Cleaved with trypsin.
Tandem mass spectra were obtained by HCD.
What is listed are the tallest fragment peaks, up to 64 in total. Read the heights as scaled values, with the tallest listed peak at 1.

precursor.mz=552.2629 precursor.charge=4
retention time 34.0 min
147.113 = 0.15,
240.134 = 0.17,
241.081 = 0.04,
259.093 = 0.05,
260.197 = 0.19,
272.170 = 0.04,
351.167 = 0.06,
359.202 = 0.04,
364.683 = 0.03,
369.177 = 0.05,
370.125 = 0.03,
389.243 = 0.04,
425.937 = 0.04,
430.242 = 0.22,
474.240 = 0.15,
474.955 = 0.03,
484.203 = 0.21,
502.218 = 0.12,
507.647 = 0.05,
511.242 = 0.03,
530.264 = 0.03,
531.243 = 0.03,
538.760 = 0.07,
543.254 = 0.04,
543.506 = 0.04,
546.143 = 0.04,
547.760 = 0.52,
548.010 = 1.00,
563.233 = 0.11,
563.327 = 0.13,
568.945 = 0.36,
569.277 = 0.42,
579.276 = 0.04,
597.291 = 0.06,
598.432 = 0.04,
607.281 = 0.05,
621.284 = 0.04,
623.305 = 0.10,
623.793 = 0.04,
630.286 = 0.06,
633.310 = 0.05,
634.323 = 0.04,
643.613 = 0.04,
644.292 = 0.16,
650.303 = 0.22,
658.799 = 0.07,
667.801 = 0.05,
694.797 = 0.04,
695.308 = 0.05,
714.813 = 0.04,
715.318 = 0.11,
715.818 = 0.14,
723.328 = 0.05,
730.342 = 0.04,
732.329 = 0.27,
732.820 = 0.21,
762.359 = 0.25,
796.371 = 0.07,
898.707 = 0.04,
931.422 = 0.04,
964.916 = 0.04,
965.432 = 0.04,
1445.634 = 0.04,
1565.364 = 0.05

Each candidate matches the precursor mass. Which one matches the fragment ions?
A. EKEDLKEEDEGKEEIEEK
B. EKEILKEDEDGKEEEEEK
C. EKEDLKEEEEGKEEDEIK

EKEDLKEEEEGKEEDEIK, option C. The b and y ion matches total 10 for A, 4 for B and 17 for C.

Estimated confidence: 99%
Assignments: {"147.113": "y(1)+", "240.134": "b(2)-H2O+", "241.081": "internal EE-H2O", "259.093": "internal EE", "260.197": "y(2)+", "369.177": "b(3)-H2O+", "389.243": "y(3)+", "474.240": "y(8)++", "484.203": "b(4)-H2O+", "502.218": "b(4)+", "531.243": "y(13)+++", "538.760": "y(9)++", "547.760": "precursor-H2O++++", "548.010": "precursor-NH3++++", "568.945": "y(14)+++", "569.277": "y(14)+++ iso1", "597.291": "b(5)-H2O+", "607.281": "y(15)+++", "621.284": "b(10)-H2O++", "630.286": "b(10)++", "633.310": "y(5)+", "650.303": "y(16)+++", "658.799": "b(11)++", "667.801": "y(11)++", "723.328": "y(12)-H2O++", "732.329": "y(12)++", "762.359": "y(6)+", "796.371": "y(13)++", "964.916": "b(16)-H2O++", "1445.634": "y(12)-H2O+"}